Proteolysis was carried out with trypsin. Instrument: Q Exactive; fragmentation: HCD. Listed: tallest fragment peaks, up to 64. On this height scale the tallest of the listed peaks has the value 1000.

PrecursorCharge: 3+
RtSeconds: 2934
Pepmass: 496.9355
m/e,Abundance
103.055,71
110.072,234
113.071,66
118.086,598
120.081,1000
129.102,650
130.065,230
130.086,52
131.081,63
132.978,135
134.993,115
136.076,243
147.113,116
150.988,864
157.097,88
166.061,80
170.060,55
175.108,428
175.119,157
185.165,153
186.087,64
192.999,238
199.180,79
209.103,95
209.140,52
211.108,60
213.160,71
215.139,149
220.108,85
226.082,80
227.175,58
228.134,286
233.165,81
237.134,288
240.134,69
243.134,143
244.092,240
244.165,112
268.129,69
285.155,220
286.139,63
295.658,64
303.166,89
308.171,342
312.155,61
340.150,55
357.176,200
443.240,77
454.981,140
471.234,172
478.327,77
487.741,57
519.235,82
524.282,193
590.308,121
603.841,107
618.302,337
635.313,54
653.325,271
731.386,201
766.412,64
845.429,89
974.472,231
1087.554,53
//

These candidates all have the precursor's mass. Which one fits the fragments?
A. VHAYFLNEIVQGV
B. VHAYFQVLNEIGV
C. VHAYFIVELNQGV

VHAYFLNEIVQGV, labeled A. The counts of b and y ions that match are 12 for A, 7 for B and 8 for C.

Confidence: confident
Annotated peaks:
  118.086 y1 +V
  175.108 y2 +G
  303.166 y3 +Q
  237.134 b2 +VH
  308.171 b3 +A
  471.234 b4 +Y
  618.302 b5 +F
  731.386 b6 +L
  845.429 b7 +N
  974.472 b8 +E
  487.741 b8²⁺
  1087.554 b9 +I
  157.097 y2-H2O
  285.155 y3-H2O
  286.139 y3-NH3
  209.140 a2
  443.240 a4
  590.308 a5
  185.165 internal IV-CO
  186.087 internal QG
  209.103 internal HA
  213.160 internal IV
  215.139 internal EI-CO
  226.082 internal NE-H2O
  228.134 internal LN
  243.134 internal EI
  244.092 internal NE
  357.176 internal LNE
  519.235 internal HAYF
  110.072 H immonium
  120.081 F immonium
  136.076 Y immonium